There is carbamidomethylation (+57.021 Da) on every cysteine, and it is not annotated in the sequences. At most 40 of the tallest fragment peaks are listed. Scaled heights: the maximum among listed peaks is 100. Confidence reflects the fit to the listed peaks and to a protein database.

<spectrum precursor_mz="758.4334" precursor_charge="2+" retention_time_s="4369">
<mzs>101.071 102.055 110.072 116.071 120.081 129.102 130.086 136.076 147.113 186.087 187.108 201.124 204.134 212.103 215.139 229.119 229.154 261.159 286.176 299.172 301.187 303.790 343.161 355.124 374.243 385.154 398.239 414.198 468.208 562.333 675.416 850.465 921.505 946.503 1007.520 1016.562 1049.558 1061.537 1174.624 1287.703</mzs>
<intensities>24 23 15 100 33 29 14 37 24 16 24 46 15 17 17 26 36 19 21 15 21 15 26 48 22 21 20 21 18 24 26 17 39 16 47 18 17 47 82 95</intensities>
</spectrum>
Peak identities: 116.07 [y1+], 229.15 [y2+], 229.12 [b2+], 343.16 [b3+], 414.20 [b4+], 1061.54 [b10+], 1174.62 [b11+], 1287.70 [b12+], 201.12 [a2+], 186.09 [internal NA], 299.17 [internal INA], 562.33 [internal PTHLL], 675.42 [internal PTHLLI], 101.07 [imm Q], 110.07 [imm H]
Possible identities:
* DINAQAPTHLLIIP | very high, 99%
Modified residues: none
Precursor error: +4.3 ppm
Matched intensity: 50%
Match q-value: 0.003
Source protein: Histidine triad nucleotide-binding protein 1-like (LOC116301312, A0A6P8IH83)
Order not fixed by the main ion series: D1-I2, Q5-L10

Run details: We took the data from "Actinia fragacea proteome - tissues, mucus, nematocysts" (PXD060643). Organism(s): Actinia fragacea. Recorded for this sample: extract: SDT buffer protein extract, trypsin digest. The digest was prepared with trypsin. Instrument: Q Exactive HF, HCD.